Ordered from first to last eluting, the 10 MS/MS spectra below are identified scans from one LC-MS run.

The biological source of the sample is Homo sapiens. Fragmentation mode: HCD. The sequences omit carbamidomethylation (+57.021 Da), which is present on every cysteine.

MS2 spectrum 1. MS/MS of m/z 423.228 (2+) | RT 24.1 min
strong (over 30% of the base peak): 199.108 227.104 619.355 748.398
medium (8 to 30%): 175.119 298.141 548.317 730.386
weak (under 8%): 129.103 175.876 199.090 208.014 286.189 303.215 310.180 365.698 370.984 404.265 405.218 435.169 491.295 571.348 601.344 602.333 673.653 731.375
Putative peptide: PEAGSTKR [99%]
Explained intensity: 95%; Taxon: Homo sapiens
Fragment ions:
175.119,y1
199.108,a2
227.104,b2
286.189,y2-NH3
298.141,b3
303.215,y2
310.180,y6++
365.698,y7-H2O++
404.265,y3
491.295,y4
548.317,y5
601.344,y6-H2O
602.333,y6-NH3
619.355,y6
730.386,y7-H2O
731.375,y7-NH3
748.398,y7

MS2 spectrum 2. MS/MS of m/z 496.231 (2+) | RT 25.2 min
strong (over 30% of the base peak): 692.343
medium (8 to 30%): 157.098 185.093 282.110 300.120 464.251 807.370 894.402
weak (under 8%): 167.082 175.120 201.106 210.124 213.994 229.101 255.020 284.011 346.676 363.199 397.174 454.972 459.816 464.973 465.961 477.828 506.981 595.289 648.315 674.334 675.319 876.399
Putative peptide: PSDPMTTSR [99%]
Explained intensity: 91%; Taxon: Homo sapiens
Fragment ions:
157.098,a2
167.082,b2-H2O
175.120,y1
185.093,b2
201.106,internal PM-CO
229.101,internal PM
282.110,b3-H2O
300.120,b3
346.676,y6++
363.199,y3
397.174,b4
464.251,y4
595.289,y5
674.334,y6-H2O
675.319,y6-NH3
692.343,y6
807.370,y7
876.399,y8-H2O
894.402,y8

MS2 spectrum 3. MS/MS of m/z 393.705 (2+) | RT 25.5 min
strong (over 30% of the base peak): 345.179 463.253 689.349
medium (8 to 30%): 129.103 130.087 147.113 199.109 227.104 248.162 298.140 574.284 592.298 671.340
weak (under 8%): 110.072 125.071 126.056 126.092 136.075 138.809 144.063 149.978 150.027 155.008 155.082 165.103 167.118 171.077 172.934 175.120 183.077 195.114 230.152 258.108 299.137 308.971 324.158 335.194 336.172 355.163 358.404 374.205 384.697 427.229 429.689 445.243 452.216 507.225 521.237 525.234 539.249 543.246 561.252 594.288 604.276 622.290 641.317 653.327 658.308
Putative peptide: PPEAGSTK [99%]
Explained intensity: 85%; Taxon: Homo sapiens
Fragment ions:
129.103,y1-H2O
130.087,y1-NH3
147.113,y1
167.118,a2
195.114,b2
199.109,internal PE-CO
227.104,internal PE
230.152,y2-H2O
248.162,y2
258.108,internal EAG
298.140,internal PEA
324.158,b3
335.194,y3
336.172,y7-H2O++
345.179,y7++
355.163,internal PEAG
374.205,y4-H2O
384.697,precursor-H2O++
445.243,y5-H2O
452.216,b5
463.253,y5
521.237,b6-H2O
539.249,b6
543.246,internal PEAGST
574.284,y6-H2O
592.298,y6
622.290,b7-H2O
671.340,y7-H2O
689.349,y7

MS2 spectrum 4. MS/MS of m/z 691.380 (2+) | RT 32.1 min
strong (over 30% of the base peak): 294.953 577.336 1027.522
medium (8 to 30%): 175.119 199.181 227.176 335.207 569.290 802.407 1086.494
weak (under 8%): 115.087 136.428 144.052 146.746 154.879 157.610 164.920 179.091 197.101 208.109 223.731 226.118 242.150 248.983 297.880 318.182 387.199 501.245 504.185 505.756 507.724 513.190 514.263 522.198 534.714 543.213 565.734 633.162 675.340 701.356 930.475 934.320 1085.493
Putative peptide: ILQPQTTVNPDR [99%]
Explained intensity: 38%; Taxon: Homo sapiens
Fragment ions:
175.119,y1
199.181,a2
227.176,b2
387.199,y3
501.245,y4
505.756,y9-NH3++
514.263,y9++
569.290,y10-H2O++
701.356,y6
802.407,y7
930.475,y8
1027.522,y9

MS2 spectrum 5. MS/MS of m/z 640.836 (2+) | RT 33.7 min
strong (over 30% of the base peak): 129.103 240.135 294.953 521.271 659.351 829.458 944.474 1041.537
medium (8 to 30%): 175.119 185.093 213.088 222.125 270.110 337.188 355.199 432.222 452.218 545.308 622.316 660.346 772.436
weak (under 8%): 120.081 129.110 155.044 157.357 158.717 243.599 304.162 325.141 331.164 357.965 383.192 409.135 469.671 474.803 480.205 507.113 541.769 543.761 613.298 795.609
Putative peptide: [Gln->pyro-Glu]-QKPDGINLQER [99%]
Explained intensity: 71%; Taxon: Homo sapiens
Fragment ions:
175.119,y1
185.093,internal PD-CO
213.088,internal PD
222.125,b2-H2O
240.135,b2
270.110,internal PDG
304.162,y2
337.188,b3
383.192,internal PDGI
432.222,y3
452.218,b4
521.271,y9++
545.308,y4
622.316,b6
659.351,y5
772.436,y6
829.458,y7
944.474,y8
1041.537,y9

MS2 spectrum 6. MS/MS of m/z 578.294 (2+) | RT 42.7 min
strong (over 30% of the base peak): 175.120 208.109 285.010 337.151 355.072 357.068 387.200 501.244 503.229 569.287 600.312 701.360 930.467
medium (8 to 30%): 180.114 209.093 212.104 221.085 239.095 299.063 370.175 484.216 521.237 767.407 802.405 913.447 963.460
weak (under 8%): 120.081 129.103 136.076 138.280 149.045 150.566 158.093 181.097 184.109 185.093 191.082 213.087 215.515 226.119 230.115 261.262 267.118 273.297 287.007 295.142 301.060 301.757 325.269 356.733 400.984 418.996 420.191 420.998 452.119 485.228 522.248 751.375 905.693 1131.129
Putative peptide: QPQTTVNPDR [99%]
Explained intensity: 59%; Taxon: Homo sapiens
Fragment ions:
158.093,y1-NH3
175.120,y1
184.109,internal NP-CO
185.093,internal PD-CO
208.109,b2-H2O
209.093,b2-NH3
212.104,internal NP
213.087,internal PD
226.119,b2
230.115,internal QT
337.151,b3-NH3
370.175,y3-NH3
387.200,y3
484.216,y4-NH3
501.244,y4
569.287,precursor-H2O++
600.312,y5
701.360,y6
751.375,b7-H2O
802.405,y7
913.447,y8-NH3
930.467,y8
963.460,b9-H2O

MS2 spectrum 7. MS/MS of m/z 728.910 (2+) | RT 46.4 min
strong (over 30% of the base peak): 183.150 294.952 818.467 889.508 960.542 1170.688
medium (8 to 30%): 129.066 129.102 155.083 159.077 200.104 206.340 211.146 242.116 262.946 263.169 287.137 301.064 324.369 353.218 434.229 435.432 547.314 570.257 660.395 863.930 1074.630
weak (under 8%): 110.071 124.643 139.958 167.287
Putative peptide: GAASPLAASAILGTEK [99%]
Explained intensity: 73%; Taxon: Homo sapiens
Fragment ions:
129.066,b2
129.102,y1-H2O
159.077,internal AS
183.150,internal PL-CO
200.104,b3
211.146,internal PL
287.137,b4
353.218,internal PLAA
434.229,y4
547.314,y5
660.395,y6
818.467,y8
889.508,y9
960.542,y10
1170.688,y12

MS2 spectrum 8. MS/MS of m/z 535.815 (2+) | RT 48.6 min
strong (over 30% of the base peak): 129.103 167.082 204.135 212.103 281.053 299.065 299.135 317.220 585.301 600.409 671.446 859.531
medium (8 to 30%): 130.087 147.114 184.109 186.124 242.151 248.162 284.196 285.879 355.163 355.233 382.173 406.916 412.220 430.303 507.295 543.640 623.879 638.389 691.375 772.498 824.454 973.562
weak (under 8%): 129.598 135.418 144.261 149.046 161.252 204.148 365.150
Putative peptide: PNSTAGLIIGK [99%]
Explained intensity: 67%
Fragment ions:
129.103,y1-H2O
130.087,y1-NH3
147.114,y1
184.109,a2
186.124,y2-H2O
204.135,y2
212.103,b2
242.151,internal AGL
284.196,internal GLI
299.135,b3
317.220,y3
355.233,internal AGLI
382.173,b4-H2O
430.303,y4
600.409,y6
671.446,y7
772.498,y8
859.531,y9
973.562,y10

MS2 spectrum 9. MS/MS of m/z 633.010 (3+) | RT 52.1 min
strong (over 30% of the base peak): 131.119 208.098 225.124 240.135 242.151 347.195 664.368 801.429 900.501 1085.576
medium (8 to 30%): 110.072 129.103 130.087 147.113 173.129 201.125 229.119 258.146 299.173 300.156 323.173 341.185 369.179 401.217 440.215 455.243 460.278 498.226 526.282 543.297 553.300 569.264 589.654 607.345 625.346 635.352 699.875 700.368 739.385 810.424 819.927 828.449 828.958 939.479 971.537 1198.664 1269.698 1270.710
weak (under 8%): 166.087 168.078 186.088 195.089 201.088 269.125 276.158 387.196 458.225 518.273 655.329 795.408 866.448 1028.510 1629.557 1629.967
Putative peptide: IQGTVEALNAVHGFIAEK [99%]
Explained intensity: 67%; Taxon: Homo sapiens
Fragment ions:
110.072,imm. H
129.103,y1-H2O
130.087,y1-NH3
147.113,y1
173.129,internal TV-CO
186.088,internal QG
195.089,internal HG
201.088,internal EA
201.125,internal TV
225.124,b2-NH3
229.119,internal VE
242.151,b2
258.146,y2-H2O
276.158,y2
299.173,b3
300.156,internal VEA
347.195,y3
401.217,y7++
455.243,internal HGFI
460.278,y4
543.297,y10++
607.345,y5
635.352,y12++
664.368,y6
699.875,y13++
801.429,y7
819.927,y16-NH3++
828.449,y16++
828.958,y16++ isotope
900.501,y8
971.537,y9
1085.576,y10
1198.664,y11
1269.698,y12

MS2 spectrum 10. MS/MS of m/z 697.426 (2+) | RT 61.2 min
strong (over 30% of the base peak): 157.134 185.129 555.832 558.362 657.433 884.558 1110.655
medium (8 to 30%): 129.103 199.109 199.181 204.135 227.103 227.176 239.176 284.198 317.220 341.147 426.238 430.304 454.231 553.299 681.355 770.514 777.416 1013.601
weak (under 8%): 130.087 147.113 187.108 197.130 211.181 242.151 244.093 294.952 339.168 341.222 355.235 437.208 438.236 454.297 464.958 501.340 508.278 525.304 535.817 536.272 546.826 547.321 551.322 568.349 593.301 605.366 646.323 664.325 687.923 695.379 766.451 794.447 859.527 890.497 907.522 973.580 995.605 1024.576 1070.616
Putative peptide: IAVPENLVGAILGK [99%]
Explained intensity: 81%
Fragment ions:
129.103,y1-H2O
130.087,y1-NH3
147.113,y1
157.134,a2
185.129,b2
187.108,y2-NH3
197.130,internal VP
199.109,internal PE-CO
199.181,internal IL-CO
204.135,y2
227.103,internal PE
227.176,internal IL
242.151,internal GAI
244.093,internal EN
284.198,b3
317.220,y3
341.147,internal PEN
341.222,internal LVGA
355.235,internal GAIL
430.304,y4
454.231,internal PENL
501.340,y5
546.826,y11-H2O++
547.321,y11-NH3++
553.299,internal PENLV
555.832,y11++
558.362,y6
605.366,y12++
657.433,y7
770.514,y8
884.558,y9
1013.601,y10
1110.655,y11